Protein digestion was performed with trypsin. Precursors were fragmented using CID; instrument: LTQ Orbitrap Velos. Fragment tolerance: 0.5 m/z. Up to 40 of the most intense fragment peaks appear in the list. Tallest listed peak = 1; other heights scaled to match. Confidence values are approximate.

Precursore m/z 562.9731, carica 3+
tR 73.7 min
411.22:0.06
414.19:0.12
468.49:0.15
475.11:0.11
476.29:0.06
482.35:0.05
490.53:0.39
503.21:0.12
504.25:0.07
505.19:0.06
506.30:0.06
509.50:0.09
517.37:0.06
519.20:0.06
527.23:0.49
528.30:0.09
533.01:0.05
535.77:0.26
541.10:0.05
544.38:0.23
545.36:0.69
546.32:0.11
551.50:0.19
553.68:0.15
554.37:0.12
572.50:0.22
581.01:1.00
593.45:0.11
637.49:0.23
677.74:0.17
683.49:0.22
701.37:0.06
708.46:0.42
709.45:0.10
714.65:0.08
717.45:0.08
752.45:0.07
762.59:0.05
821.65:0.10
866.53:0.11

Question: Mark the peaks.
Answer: 593.45 = y5; 708.46 = y6; 821.65 = y7; 468.49 = y8²⁺; 581.01 = y11²⁺; 637.49 = y12²⁺; 701.37 = y13²⁺; 414.19 = b4; 527.23 = b5; 752.45 = b8; 866.53 = b9; 490.53 = b10²⁺; 714.65 = b14²⁺; 528.30 = b5+i; 709.45 = y6+i

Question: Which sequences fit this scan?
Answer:
* DGLQIPGANLDSFVIK: 99%

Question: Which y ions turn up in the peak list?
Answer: y5, y6, y7, y8, y11, y12 and y13.

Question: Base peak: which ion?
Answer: mz=581.01; ion=y11²⁺; description=the last 11 residues (PGANLDSFVIK), charge 2+

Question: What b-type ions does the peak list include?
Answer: b4, b5, b8, b9, b10 and b14.

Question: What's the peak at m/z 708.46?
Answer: Peak at m/z 708.46, assigned y6: the last 6 residues (DSFVIK), charge 1+.